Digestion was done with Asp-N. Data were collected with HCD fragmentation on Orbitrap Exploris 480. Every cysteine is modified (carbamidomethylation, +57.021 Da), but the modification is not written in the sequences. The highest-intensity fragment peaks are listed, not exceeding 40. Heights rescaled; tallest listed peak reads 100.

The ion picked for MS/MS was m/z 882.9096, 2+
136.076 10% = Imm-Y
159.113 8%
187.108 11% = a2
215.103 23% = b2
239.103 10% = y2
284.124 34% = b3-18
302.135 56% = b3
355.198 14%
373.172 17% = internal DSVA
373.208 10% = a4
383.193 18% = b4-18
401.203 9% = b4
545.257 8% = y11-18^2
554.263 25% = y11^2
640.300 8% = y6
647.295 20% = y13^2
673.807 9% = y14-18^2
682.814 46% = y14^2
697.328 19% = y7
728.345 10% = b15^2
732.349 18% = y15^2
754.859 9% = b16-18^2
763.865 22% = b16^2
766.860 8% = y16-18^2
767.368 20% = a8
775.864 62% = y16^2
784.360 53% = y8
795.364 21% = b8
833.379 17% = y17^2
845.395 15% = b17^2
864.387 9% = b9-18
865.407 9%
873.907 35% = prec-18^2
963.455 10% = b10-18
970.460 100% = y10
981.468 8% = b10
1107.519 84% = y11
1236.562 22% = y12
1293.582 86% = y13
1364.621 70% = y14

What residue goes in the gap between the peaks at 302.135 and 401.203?
Delta = 99.068; match: valine (V) (residue mass 99.068).

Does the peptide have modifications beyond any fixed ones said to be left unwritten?
No, none.

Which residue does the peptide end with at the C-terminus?
Glycine, G.

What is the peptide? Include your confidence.
VDSVAGEHSVSGRSSAYG
Confidence: 0.99
Runners-up: none close